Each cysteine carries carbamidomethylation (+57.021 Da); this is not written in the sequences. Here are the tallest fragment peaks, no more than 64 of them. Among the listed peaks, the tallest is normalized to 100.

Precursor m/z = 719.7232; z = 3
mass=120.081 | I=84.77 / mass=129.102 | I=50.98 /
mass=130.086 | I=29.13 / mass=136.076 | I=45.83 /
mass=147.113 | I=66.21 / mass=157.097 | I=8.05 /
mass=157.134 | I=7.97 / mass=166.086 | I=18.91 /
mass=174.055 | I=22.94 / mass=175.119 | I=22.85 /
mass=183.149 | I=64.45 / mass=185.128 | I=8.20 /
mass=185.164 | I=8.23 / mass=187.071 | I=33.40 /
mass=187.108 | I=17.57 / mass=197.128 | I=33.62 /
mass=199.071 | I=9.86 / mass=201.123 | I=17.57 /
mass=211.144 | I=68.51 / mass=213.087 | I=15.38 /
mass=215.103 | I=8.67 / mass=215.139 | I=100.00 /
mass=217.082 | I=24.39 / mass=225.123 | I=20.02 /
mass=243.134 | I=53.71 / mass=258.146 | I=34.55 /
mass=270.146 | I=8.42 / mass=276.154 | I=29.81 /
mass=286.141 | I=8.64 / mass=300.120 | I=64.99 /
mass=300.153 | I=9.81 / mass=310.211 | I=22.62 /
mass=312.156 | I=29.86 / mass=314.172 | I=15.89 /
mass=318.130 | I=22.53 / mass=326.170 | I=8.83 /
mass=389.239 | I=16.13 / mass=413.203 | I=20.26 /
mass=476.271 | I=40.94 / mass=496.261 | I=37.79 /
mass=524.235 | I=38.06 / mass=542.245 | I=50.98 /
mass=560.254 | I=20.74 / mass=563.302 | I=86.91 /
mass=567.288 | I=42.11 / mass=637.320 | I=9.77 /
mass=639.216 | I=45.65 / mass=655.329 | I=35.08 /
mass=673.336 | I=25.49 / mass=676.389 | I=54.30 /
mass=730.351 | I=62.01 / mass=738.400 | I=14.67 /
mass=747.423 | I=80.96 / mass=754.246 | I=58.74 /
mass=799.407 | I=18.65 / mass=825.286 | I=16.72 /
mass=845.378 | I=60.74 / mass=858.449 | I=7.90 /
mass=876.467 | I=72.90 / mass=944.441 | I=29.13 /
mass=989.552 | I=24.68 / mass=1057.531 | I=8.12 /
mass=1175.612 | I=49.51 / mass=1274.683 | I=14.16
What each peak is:
129.102 → y1-H2O
130.086 → y1-NH3
147.113 → y1
157.097 → int(VG)
157.134 → int(AL-CO)
183.149 → int(IP-CO)
185.128 → int(AL)
187.071 → int(GE)
199.071 → int(SE-H2O)
201.123 → int(IS)
211.144 → int(IP)
215.139 → a2
217.082 → int(SE)
225.123 → b2-H2O
243.134 → b2
258.146 → y2-H2O
276.154 → y2
286.141 → int(VGE)
300.120 → int(SET-H2O)
300.153 → int(GEL)
310.211 → int(PLV)
312.156 → b3-H2O
314.172 → int(LEA)
318.130 → int(SET)
389.239 → y3
476.271 → y4
542.245 → b5-H2O
560.254 → b5
563.302 → y5
655.329 → b6-H2O
673.336 → b6
676.389 → y6
747.423 → y7
858.449 → y8-H2O
876.467 → y8
989.552 → y9
1175.612 → y11
1274.683 → y12
Peptide: EISETIPLVGELEALSSLEK
Confidence in the match: near certain, 99%
Theoretical neutral mass: 2156.1464 Da
Error: +0.6 ppm
Bonds covered: 14 of 19
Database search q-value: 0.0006
Protein: Ubiquitin thioesterase (LOC118265540, A0A9R0EHR7)
Residues: 36-55
Neutral mass: 2156.148 Da
Stretches of unproven order: E1-I2, S3-T5, P7-L8, G10-E11

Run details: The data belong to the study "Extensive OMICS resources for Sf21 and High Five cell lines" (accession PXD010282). Species in the dataset: Spodoptera frugiperda and Trichoplusia ni. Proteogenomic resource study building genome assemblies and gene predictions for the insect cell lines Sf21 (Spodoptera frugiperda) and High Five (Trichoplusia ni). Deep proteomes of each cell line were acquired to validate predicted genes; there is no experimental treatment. Recorded for this sample: strain: Sf21; material: cells; extract: tryptic peptides, high pH reversed-phase prefractionated; method: MaxQuant Andromeda peak list, HCD FTMS. The peptides come from proteins digested with trypsin. These are deconvoluted peaks, so an ion of higher charge, the precursor included, can appear at its 1+ m/z.